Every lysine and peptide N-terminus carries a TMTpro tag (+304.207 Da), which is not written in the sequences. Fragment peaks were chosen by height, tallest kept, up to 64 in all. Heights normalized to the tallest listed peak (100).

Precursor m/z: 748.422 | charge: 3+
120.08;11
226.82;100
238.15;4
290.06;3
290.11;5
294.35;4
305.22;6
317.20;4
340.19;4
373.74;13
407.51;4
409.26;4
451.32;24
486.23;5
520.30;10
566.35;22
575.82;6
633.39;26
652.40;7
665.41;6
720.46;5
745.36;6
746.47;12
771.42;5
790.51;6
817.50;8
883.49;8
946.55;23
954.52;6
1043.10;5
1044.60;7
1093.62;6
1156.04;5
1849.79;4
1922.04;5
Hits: {"TNILAEFPVAW[+31.9898]VDK": "high, 90%"}
Modifications: dioxidation on W11 | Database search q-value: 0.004 | Neutral mass: 2242.244 Da | Order not shown by the fragments: T1-N2, P8-V9
Peak annotations:
120.08;11 "imm F"
226.82;100 "none"
238.15;4 "none"
290.06;3 "none"
290.11;5 "int(AW[+31.9898])"
294.35;4 "none"
305.22;6 "whole tag"
317.20;4 "none"
340.19;4 "none"
373.74;13 "none"
407.51;4 "none"
409.26;4 "none"
451.32;24 "y1"
486.23;5 "int(PVAW[+31.9898])"
520.30;10 "b2"
566.35;22 "y2"
575.82;6 "y7++"
633.39;26 "b3"
652.40;7 "none"
665.41;6 "y3"
720.46;5 "none"
745.36;6 "none"
746.47;12 "b4"
771.42;5 "none"
790.51;6 "none"
817.50;8 "b5"
883.49;8 "y4"
946.55;23 "b6"
954.52;6 "y5"
1043.10;5 "none"
1044.60;7 "none"
1093.62;6 "b7"
1156.04;5 "none"
1849.79;4 "none"
1922.04;5 "none"

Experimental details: The enzyme used for digestion was trypsin. Acquisition was done on Orbitrap Fusion Lumos.